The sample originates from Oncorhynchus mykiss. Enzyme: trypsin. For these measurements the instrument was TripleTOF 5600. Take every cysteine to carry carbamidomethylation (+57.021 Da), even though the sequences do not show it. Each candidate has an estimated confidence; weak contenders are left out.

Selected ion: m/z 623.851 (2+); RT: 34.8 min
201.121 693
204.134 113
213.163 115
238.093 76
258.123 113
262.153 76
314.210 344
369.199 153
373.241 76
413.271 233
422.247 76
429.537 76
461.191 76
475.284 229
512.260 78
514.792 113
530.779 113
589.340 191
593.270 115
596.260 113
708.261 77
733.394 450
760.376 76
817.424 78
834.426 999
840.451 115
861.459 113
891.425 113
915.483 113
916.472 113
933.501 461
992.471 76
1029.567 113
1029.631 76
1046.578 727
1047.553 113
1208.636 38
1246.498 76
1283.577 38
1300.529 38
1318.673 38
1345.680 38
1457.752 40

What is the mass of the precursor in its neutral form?
It is 1245.687 Da, since (m/z − 1.00728) × 2 gives that value.

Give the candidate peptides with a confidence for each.
1. TVIVTGSNTGIGK (near certain)

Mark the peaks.
201.121  b(2)
204.134  y(2)
314.210  b(3)
413.271  b(4)
475.284  y(5)
514.792  y(11)-H2O(2+)
589.340  y(6)
733.394  y(8)
834.426  y(9)
915.483  y(10)-H2O
916.472  y(10)-NH3
933.501  y(10)
1029.567  y(11)-NH3
1046.578  y(11)

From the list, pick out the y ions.
y2, y5, y6, y8, y9, y10 and y11.

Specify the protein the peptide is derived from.
Dehydrogenase/reductase (SDR family) member 13a, tandem duplicate 1 (LOC100301685, A0A8C7UEH7), residues 47 to 59; the same sequence is also encoded elsewhere (other genes: 4).

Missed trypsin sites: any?
None present.

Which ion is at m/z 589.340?
Ion y(6) is the peak at m/z 589.340: the last 6 residues (NTGIGK), charge 1+.